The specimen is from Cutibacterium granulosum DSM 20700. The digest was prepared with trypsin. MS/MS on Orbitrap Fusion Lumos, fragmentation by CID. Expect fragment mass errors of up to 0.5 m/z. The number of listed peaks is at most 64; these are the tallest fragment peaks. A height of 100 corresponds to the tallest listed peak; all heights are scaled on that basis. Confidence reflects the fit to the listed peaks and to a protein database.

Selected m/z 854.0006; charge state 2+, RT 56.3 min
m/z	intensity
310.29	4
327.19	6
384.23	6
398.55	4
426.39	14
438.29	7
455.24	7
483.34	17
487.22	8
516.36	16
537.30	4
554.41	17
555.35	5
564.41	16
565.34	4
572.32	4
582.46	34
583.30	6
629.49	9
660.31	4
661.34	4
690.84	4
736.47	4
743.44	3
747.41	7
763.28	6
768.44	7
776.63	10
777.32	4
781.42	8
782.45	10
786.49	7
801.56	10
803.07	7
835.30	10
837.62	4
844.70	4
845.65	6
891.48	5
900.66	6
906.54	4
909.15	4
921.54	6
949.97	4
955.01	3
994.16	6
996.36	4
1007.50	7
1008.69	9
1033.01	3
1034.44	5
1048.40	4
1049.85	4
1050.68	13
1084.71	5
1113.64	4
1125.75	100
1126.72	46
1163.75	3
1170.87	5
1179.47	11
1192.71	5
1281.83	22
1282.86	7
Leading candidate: VVAGVGVPQVTAIAQAAR
Assignment confidence: near certain, 99%
Modified residues: none | Formula: C75H131N23O22 | Calculated monoisotopic mass: 1705.9839 Da | Precursor mass error: +1.6 ppm | Intensity explained: 58% | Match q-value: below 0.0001 | From protein: Inosine-5'-monophosphate dehydrogenase (guaB, U1EX47) | Protein positions: 316-333
Fragment annotation: 1125.75 y11 | 1126.72 y11 isotope | 582.46 b7 | 1281.83 y13 | 554.41 a7 or y11-H2O++ | 483.34 b6 | 564.41 b7-H2O | 516.36 y5 | 426.39 b5 | 1050.68 a12 | 801.56 y8 | 629.49 y6 | 1282.86 y13 isotope | 327.19 b4 | 900.66 y9 | 583.30 b7 isotope | 906.54 b10 | 565.34 b7-H2O isotope